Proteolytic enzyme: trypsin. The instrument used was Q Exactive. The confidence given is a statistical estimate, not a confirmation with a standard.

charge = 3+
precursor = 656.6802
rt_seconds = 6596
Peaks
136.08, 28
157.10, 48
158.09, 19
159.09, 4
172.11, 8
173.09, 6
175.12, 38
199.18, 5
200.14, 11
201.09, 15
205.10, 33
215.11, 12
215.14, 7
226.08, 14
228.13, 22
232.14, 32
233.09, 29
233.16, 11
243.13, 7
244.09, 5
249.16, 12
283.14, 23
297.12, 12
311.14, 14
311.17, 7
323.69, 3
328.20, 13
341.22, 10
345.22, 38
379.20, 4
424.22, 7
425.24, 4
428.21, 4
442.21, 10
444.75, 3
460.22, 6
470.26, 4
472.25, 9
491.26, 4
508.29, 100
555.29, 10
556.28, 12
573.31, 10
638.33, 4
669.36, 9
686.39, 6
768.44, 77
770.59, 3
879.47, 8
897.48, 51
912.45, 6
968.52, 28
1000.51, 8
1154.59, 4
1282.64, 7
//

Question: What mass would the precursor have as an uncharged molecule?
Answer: That works out to 1967.019 Da: (m/z − 1.00728) × 3.

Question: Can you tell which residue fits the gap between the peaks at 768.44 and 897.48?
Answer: The residue matching the gap of 129.04 is glutamate (E), residue mass 129.04.

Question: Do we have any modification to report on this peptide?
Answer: None.

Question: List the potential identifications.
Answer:
- TMINLIENAAELFYIGR, probability 0.99

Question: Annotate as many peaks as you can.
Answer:
| m/z | ion |
|---|---|
| 136.08 | immonium Y |
| 158.09 | y1-17 |
| 173.09 | int(AE-28) |
| 175.12 | y1 |
| 200.14 | int(IN-28) |
| 201.09 | int(AE) |
| 205.10 | a2 |
| 215.11 | y2-17 |
| 215.14 | int(IE-28) |
| 226.08 | int(EN-18) |
| 228.13 | int(IN) |
| 232.14 | y2 |
| 233.09 | b2 |
| 243.13 | int(IE) |
| 244.09 | int(EN) |
| 283.14 | int(FY-28) |
| 311.14 | int(FY) |
| 328.20 | y3-17 |
| 341.22 | int(INL) |
| 345.22 | y3 |
| 424.22 | int(LFY) |
| 428.21 | int(IENA) |
| 442.21 | b4-18 |
| 460.22 | b4 |
| 470.26 | int(NLIE) |
| 472.25 | int(MINL) |
| 491.26 | y4-17 |
| 508.29 | y4 |
| 555.29 | b5-18 |
| 556.28 | b5-17 |
| 573.31 | b5 |
| 638.33 | y5-17 |
| 669.36 | b6-17 |
| 686.39 | b6 |
| 768.44 | y6 |
| 879.47 | y7-18 |
| 897.48 | y7 |
| 912.45 | b8-17 |
| 968.52 | y8 |
| 1000.51 | b9 |
| 1282.64 | y11 |

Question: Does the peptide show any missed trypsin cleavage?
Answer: Missed cleavages: none.

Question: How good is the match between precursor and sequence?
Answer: A theoretical m/z of 656.6802 puts the error at +0.1 ppm.

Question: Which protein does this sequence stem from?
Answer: Uncharacterized protein (BG04_3157, A0A0B6AI36), residues 154 to 170.

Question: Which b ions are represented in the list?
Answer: b2, b4, b5, b6 and b9.